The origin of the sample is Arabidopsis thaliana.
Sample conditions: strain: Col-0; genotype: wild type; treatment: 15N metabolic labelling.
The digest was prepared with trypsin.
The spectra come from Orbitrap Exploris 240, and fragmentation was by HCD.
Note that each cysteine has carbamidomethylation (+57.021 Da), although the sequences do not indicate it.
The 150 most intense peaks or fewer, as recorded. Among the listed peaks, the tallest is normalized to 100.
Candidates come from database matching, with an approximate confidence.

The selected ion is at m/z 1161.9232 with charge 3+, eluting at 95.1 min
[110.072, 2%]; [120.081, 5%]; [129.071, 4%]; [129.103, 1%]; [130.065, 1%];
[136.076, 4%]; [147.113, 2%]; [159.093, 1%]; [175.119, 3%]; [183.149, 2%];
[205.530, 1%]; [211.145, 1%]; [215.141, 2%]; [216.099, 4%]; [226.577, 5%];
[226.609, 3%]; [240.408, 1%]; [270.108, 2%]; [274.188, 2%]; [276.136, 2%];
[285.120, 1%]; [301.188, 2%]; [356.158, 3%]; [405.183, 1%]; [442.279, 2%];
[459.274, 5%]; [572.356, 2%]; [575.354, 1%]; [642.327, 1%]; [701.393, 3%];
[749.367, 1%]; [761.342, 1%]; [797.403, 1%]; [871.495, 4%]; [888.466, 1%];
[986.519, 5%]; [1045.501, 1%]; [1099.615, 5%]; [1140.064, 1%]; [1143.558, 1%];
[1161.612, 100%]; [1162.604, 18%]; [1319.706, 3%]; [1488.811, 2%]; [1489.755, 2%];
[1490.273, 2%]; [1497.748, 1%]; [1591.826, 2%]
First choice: SQSAPLTVEEQIMTIYTGTNGYLDGLEIGQVR, 0.90
Mods: none | Monoisotopic mass: 3482.7239 Da | Cleavages seen: 11 of 31 | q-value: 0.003 | Termini: one end was not made by the enzyme
Fragment annotation: {"986.519": "y9", "459.274": "y4", "1099.615": "y10", "136.076": "Y immonium", "871.495": "y8", "216.099": "b2", "701.393": "y6", "356.158": "b4-18", "1319.706": "y12", "175.119": "y1", "1591.826": "y15", "183.149": "internal-PL-28", "572.356": "y5", "215.141": "internal-LT", "274.188": "y2", "1497.748": "b14-18", "285.120": "b3-18", "211.145": "internal-PL"}